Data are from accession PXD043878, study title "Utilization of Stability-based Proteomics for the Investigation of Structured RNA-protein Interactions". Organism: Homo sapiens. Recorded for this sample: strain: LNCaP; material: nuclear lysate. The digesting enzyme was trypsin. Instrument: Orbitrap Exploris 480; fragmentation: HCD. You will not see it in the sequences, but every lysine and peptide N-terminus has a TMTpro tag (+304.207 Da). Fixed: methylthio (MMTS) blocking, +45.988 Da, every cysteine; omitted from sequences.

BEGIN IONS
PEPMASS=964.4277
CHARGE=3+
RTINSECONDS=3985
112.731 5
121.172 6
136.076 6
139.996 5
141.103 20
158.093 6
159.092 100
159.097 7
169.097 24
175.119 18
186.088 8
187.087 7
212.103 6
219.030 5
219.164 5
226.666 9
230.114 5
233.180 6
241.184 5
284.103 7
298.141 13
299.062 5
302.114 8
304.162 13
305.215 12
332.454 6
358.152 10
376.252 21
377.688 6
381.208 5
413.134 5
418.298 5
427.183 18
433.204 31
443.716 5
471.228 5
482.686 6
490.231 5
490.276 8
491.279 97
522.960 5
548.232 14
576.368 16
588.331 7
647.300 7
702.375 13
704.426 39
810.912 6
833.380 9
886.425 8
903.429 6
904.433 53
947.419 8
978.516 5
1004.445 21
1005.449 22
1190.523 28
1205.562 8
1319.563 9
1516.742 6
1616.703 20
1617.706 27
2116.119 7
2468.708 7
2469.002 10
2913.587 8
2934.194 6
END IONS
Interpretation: ADPNSDWNAPAEEWGNWVDEER - 99%
Mods: only the fixed ones
Calculated monoisotopic mass: 2890.2755 Da
Matched intensity: 71%
Bond coverage: 16 of 21
Source protein: Protein LYRIC (MTDH, Q86UE4)
Organism: Homo sapiens
Precursor neutral mass: 2890.261 Da
Fragment annotation:
mz,ion
175.119,y1 +R
304.162,y2 +E
433.204,y3 +E
548.232,y4 +D
647.300,y5 +V
833.380,y6 +W
947.419,y7 +N
1004.445,y8 +G
1190.523,y9 +W
1319.563,y10 +E
1616.703,y13 +PAE
376.252,b1 +A
491.279,b2 +D
588.331,b3 +P
702.375,b4 +N
904.433,b6 +SD
158.093,y1-NH3
886.425,b6-H2O
141.103,AP-CO internal
169.097,AP internal
186.088,NA internal
212.103,PN internal
298.141,PAE internal
302.114,DW internal
358.152,WGN internal
427.183,PAEE internal
159.092,imm. W
305.215,whole tag
1005.449,y8+i
1617.706,y13+i